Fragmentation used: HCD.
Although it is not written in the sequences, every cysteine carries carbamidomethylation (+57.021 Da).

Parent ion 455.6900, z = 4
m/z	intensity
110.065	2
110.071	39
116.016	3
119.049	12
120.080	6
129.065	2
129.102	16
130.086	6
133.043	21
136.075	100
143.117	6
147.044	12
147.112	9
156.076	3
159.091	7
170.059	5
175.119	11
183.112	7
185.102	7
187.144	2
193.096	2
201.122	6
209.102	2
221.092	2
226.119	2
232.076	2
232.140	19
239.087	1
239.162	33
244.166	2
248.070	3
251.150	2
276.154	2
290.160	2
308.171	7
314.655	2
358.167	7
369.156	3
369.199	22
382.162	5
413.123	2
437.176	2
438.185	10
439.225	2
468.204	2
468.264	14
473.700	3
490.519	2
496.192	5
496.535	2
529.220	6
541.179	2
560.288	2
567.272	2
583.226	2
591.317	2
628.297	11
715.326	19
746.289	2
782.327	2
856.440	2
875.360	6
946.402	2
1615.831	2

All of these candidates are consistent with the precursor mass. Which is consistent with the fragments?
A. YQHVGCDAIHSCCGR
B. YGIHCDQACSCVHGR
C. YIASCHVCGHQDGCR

Answer: B
b and y ions that find a matching peak: 2 for A, 16 for B and 1 for C.

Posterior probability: 0.99
Matched peaks:
H immonium	110.07
C(cam) immonium	133.04
Y immonium	136.08
y1	175.12
y3++	185.10
a2	193.10
b2	221.09
int AC	232.08
y2	232.14
int CS	248.07
int IH	251.15
int GIH	308.17
y5++	314.66
y6++	358.17
y3	369.20
int HCD	413.12
y7++	438.19
int GIHC	468.20
y4	468.26
y8++	473.70
y12+++	496.19
y9-NH3++	529.22
int HCDQ	541.18
y5	628.30
y6	715.33
b6	746.29
y7	875.36
y8	946.40